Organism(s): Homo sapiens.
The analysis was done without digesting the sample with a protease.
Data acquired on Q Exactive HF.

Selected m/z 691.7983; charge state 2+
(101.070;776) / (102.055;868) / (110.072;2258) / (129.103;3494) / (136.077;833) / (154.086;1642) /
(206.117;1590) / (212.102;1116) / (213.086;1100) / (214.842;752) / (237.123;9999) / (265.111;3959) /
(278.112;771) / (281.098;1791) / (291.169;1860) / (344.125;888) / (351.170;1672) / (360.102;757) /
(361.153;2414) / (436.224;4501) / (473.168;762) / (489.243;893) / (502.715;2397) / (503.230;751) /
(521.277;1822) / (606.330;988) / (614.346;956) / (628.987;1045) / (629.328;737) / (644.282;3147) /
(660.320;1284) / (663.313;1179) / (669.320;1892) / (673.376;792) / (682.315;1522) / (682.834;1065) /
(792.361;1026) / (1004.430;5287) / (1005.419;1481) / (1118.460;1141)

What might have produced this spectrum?
1. TYNPDESSKPNM	very strong, 99%

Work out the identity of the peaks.
imm. E = 102.055, imm. Y = 136.077, a2 = 237.123, y3-NH3 = 344.125, a3 = 351.170, y3 = 361.153, y4 = 489.243, y9++ = 502.715, internal-PDESSK = 644.282, y6 = 663.313, y7 = 792.361, y9 = 1004.430, b9-NH3 = 1005.419, y10 = 1118.460

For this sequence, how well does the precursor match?
By calculation the m/z is 691.7983, which means an error of 0.0 ppm.

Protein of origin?
Fibrinogen gamma chain (FGG, P02679), residues 93 to 104.

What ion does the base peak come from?
m/z 237.123 corresponds to a2, i.e. the first 2 residues (TY), charge 1+, minus CO.

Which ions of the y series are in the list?
y3, y4, y6, y7, y9 and y10.